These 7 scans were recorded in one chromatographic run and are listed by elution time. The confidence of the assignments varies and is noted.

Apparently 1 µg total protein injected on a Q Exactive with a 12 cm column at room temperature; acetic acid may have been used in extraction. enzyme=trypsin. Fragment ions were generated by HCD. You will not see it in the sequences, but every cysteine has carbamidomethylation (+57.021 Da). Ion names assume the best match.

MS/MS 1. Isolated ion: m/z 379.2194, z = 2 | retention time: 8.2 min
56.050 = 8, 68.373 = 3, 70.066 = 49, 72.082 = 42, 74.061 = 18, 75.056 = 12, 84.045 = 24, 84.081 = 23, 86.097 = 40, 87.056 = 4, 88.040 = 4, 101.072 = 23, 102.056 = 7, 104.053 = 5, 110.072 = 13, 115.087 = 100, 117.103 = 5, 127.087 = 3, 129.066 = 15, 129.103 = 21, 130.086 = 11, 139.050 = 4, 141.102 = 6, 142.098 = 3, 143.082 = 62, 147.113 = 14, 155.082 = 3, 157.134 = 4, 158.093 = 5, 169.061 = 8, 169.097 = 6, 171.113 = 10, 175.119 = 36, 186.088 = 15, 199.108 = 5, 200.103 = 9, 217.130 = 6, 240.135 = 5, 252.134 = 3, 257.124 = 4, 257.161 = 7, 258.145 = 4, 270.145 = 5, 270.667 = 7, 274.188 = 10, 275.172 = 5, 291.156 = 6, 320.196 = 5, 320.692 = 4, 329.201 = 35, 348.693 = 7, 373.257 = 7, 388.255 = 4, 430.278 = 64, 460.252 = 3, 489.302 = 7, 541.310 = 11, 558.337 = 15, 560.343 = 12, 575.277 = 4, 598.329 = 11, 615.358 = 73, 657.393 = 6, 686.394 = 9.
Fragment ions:
* 175.12 = y1 +R
* 274.19 = y2 +V
* 373.26 = y3 +V
* 430.28 = y4 +G
* 558.34 = y5 +Q
* 615.36 = y6 +G
* 686.39 = y7 +A
* 143.08 = b2 +AA
* 200.10 = b3 +G
* 158.09 = y1-NH3
* 257.16 = y2-NH3
* 541.31 = y5-NH3
* 598.33 = y6-NH3
* 115.09 = a2
* 129.07 = internal-AG
* 186.09 = internal-GQ
* 257.12 = internal-AGQ
* 72.08 = imm V
* 84.05 = imm Q-NH3
* 101.07 = imm Q
Interpretation: AAGQGVVR (0.99)
Precursor mass error: +0.0 ppm | Order not fixed by the main ion series: none

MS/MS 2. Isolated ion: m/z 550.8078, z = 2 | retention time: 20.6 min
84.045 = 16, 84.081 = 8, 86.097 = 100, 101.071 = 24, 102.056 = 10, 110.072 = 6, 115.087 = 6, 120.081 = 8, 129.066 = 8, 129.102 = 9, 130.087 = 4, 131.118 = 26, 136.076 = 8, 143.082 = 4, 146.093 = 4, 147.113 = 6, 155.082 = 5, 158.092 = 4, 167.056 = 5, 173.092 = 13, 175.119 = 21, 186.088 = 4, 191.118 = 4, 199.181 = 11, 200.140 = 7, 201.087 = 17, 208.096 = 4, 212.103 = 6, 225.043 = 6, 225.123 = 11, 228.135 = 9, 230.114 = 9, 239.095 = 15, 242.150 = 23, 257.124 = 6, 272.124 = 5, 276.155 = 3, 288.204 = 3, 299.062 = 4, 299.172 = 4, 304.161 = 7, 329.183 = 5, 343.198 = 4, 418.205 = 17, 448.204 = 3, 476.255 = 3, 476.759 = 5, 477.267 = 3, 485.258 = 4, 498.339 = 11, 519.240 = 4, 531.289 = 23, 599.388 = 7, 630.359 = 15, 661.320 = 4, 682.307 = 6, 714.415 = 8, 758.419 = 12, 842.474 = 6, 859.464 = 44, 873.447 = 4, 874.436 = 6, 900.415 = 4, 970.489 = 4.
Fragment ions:
* 175.12 = y1 +R
* 304.16 = y2 +E
* 418.21 = y4 +GG
* 531.29 = y5 +I
* 630.36 = y6 +V
* 758.42 = y7 +Q
* 859.46 = y8 +T
* 242.15 = b2 +LQ
* 343.20 = b3 +T
* 158.09 = y1-NH3
* 970.49 = y9-NH3
* 485.26 = y9-H2O^2
* 225.12 = b2-NH3
* 200.14 = internal-QV-CO
* 212.10 = internal-QT-H2O
* 228.14 = internal-QV
* 230.11 = internal-QT
* 329.18 = internal-TQV
* 84.05 = imm E-H2O
* 86.10 = imm L/I
* 101.07 = imm Q
* 102.06 = imm E
Interpretation: LQTQVIGGER (0.99)
Precursor mass error: +2.2 ppm | Order not fixed by the main ion series: L1-Q2
Probable co-eluting peptide: AEAFYAGDEK/2 at m/z 550.75, with y1 147.11, b2 201.09, b3 272.12, y2 276.16, y4 448.20, y5 519.24, y6 682.31, y8 900.42

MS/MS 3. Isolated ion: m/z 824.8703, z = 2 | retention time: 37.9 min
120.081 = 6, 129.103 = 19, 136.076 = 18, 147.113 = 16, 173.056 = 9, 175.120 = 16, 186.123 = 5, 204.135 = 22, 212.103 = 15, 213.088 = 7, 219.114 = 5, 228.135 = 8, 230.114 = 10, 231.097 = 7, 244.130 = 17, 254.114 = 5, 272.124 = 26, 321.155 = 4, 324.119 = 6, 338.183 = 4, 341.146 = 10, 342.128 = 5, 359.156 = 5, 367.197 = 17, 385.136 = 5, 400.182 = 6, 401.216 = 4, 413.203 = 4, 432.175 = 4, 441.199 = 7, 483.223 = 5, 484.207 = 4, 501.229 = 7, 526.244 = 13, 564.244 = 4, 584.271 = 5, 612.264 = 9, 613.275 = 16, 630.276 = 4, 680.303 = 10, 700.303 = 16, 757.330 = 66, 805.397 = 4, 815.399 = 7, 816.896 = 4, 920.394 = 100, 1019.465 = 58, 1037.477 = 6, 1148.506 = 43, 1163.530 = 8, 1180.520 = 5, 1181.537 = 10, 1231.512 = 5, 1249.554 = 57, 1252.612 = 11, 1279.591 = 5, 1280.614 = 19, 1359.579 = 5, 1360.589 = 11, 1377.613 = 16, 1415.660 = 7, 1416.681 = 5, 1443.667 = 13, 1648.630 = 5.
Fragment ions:
* 175.12 = y1 +R
* 338.18 = y2 +Y
* 526.24 = y4 +GM
* 613.28 = y5 +S
* 700.30 = y6 +S
* 757.33 = y7 +G
* 920.39 = y8 +Y
* 1019.47 = y9 +V
* 1148.51 = y10 +E
* 1249.55 = y11 +T
* 1377.61 = y12 +Q
* 173.06 = b2 +DG
* 272.12 = b3 +V
* 400.18 = b4 +Q
* 501.23 = b5 +T
* 630.28 = b6 +E
* 1180.52 = b12
* 321.16 = y2-NH3
* 1360.59 = y12-NH3
* 680.30 = y12-H2O^2
* 254.11 = b3-H2O
* 483.22 = b5-H2O
* 484.21 = b5-NH3
* 612.26 = b6-H2O
* 244.13 = a3
* 212.10 = internal-QT-H2O
* 213.09 = internal-TE-H2O
* 228.14 = internal-VQ
* 230.11 = internal-QT
* 231.10 = internal-TE
* 341.15 = internal-QTE-H2O
* 359.16 = internal-QTE
* 136.08 = imm Y
Interpretation: DGVQTEVYGSSGMYR (0.99)
Precursor mass error: +3.7 ppm | Order not fixed by the main ion series: D1-G2

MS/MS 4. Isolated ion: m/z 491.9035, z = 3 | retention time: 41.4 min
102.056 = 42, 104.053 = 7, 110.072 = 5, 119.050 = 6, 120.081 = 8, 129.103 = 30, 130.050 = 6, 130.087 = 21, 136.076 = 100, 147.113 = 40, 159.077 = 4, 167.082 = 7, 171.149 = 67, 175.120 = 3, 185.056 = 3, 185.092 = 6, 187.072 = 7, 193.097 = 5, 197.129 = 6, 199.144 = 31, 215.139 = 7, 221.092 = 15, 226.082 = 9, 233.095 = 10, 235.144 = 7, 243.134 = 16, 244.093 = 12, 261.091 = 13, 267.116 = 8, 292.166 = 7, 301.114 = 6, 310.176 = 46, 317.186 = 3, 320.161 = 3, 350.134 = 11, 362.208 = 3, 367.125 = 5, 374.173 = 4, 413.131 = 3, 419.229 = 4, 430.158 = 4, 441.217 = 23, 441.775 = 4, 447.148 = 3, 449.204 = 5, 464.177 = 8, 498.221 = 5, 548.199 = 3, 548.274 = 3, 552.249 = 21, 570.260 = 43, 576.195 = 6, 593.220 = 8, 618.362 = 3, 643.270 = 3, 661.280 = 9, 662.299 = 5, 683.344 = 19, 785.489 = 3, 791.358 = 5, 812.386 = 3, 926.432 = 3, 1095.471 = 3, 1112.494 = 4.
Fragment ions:
* 147.11 = y1 +K
* 310.18 = y2 +Y
* 441.22 = y3 +M
* 570.26 = y4 +E
* 683.34 = y5 +I
* 812.39 = y6 +E
* 926.43 = y7 +N
* 1112.49 = y9 +GE
* 199.14 = b2 +VV
* 362.21 = b3 +Y
* 419.23 = b4 +G
* 548.27 = b5 +E
* 791.36 = b7 +NE
* 129.10 = y1-H2O
* 130.09 = y1-NH3
* 292.17 = y2-H2O
* 552.25 = y4-H2O
* 1095.47 = y9-NH3
* 171.15 = a2
* 159.08 = internal-GE-CO
* 187.07 = internal-GE
* 193.10 = internal-YG-CO
* 215.14 = internal-EI-CO
* 221.09 = internal-YG
* 226.08 = internal-EN-H2O
* 233.10 = internal-EM-CO
* 243.13 = internal-EI
* 244.09 = internal-EN
* 261.09 = internal-EM
* 301.11 = internal-GEN
* 320.16 = internal-VYG
* 350.13 = internal-YGE
* 374.17 = internal-IEM
* 430.16 = internal-GENE
* 449.20 = internal-VYGE
* 464.18 = internal-YGEN
* 102.06 = imm E
* 104.05 = imm M
* 136.08 = imm Y
Interpretation: VVYGENEIEMYK (0.99)
Precursor mass error: +2.0 ppm | Order not fixed by the main ion series: none

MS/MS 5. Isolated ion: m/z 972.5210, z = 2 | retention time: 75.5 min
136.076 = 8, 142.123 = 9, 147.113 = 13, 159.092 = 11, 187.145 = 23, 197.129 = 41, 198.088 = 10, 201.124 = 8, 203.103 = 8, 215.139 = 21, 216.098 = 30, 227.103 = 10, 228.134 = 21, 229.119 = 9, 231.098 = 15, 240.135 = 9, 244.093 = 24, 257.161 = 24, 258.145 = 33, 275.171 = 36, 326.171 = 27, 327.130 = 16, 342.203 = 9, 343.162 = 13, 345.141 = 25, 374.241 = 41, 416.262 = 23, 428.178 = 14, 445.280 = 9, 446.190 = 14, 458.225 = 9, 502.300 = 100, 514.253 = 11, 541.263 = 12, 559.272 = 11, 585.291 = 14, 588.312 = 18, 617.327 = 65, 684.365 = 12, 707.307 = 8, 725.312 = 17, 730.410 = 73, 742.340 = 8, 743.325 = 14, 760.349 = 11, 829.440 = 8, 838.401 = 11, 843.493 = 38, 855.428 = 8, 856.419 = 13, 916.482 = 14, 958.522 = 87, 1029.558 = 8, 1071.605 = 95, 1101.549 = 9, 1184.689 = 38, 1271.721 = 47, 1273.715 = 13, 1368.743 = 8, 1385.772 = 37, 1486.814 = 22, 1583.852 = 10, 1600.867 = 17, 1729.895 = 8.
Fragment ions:
* 147.11 = y1 +K
* 275.17 = y2 +Q
* 374.24 = y3 +V
* 445.28 = y4 +A
* 502.30 = y5 +G
* 617.33 = y6 +D
* 730.41 = y7 +L
* 843.49 = y8 +I
* 958.52 = y9 +D
* 1071.61 = y10 +L
* 1184.69 = y11 +L
* 1271.72 = y12 +S
* 1385.77 = y13 +N
* 1486.81 = y14 +T
* 1600.87 = y15 +N
* 1729.90 = y16 +E
* 215.14 = b2 +IT
* 458.23 = b4 +EN
* 559.27 = b5 +T
* 760.35 = b7 +NS
* 1101.55 = b10 +LLD
* 257.16 = y2-H2O
* 258.15 = y2-NH3
* 1368.74 = y13-NH3
* 197.13 = b2-H2O
* 326.17 = b3-H2O
* 541.26 = b5-H2O
* 742.34 = b7-H2O
* 743.33 = b7-NH3
* 855.43 = b8-H2O
* 187.15 = a2
* 198.09 = internal-NT-H2O
* 201.12 = internal-SL
* 203.10 = internal-TE-CO
* 216.10 = internal-NT
* 228.13 = internal-VQ
* 229.12 = internal-LD
* 231.10 = internal-TE
* 244.09 = internal-EN
* 327.13 = internal-TEN-H2O
* 342.20 = internal-LLD
* 343.16 = internal-DGAV
* 345.14 = internal-TEN
* 446.19 = internal-TENT
Interpretation: ITENTNSLLDILDGAVQK (0.99)
Precursor mass error: +3.2 ppm | Order not fixed by the main ion series: I1-T2

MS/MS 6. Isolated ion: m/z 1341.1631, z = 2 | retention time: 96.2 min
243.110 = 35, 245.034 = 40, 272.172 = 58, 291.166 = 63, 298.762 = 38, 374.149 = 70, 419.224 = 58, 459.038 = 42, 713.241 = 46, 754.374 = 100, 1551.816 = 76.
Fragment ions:
* 291.17 = y3 +SGK
* 419.22 = y5 +GA
* 754.37 = y8 +TSF
* 374.15 = b3 +MNQ
* 243.11 = internal-NQ
Interpretation: MNQIDEDATLSQLANALVTSFGASGK (0.60)

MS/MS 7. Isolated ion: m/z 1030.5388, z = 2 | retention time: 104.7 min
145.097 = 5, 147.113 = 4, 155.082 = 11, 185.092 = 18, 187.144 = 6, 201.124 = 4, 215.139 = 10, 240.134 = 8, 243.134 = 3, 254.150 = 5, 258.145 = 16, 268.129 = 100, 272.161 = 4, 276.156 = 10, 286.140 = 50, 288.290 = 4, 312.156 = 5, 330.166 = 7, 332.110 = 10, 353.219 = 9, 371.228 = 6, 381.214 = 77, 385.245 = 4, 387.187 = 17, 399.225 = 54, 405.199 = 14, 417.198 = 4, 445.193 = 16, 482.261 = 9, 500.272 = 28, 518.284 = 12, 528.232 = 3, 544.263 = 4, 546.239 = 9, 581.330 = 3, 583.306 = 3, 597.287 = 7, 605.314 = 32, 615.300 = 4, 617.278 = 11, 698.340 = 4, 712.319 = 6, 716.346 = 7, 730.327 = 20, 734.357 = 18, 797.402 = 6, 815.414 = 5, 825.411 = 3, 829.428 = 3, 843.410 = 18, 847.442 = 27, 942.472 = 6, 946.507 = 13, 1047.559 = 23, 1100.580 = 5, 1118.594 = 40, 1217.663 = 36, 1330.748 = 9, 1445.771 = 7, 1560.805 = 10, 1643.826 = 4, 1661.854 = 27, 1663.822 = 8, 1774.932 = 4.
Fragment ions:
* 147.11 = y1 +K
* 276.16 = y2 +E
* 405.20 = y3 +E
* 518.28 = y4 +I
* 605.31 = y5 +S
* 734.36 = y6 +E
* 847.44 = y7 +L
* 946.51 = y8 +V
* 1047.56 = y9 +T
* 1118.59 = y10 +A
* 1217.66 = y11 +V
* 1330.75 = y12 +I
* 1445.77 = y13 +D
* 1560.81 = y14 +D
* 1661.85 = y15 +T
* 1774.93 = y16 +I
* 185.09 = b2 +(ac)-AA
* 286.14 = b3 +T
* 399.23 = b4 +I
* 500.27 = b5 +T
* 615.30 = b6 +D
* 730.33 = b7 +D
* 843.41 = b8 +I
* 942.47 = b9 +V
* 387.19 = y3-H2O
* 716.35 = y6-H2O
* 829.43 = y7-H2O
* 1100.58 = y10-H2O
* 1643.83 = y15-H2O
* 268.13 = b3-H2O
* 381.21 = b4-H2O
* 482.26 = b5-H2O
* 597.29 = b6-H2O
* 712.32 = b7-H2O
* 258.15 = a3
* 371.23 = a4
* 815.41 = a8
* 187.14 = internal-TI-CO
* 201.12 = internal-TV
* 215.14 = internal-TI
* 243.13 = internal-LE
* 254.15 = internal-VAT-H2O
* 272.16 = internal-VAT
* 312.16 = internal-ITD-H2O
* 330.17 = internal-ITD
* 332.11 = internal-TDD
* 385.25 = internal-IVAT
* 445.19 = internal-ITDD
Interpretation: (ac)-AATITDDIVATVLESIEEK (0.99)
Precursor mass error: +2.8 ppm | Order not fixed by the main ion series: A1-A2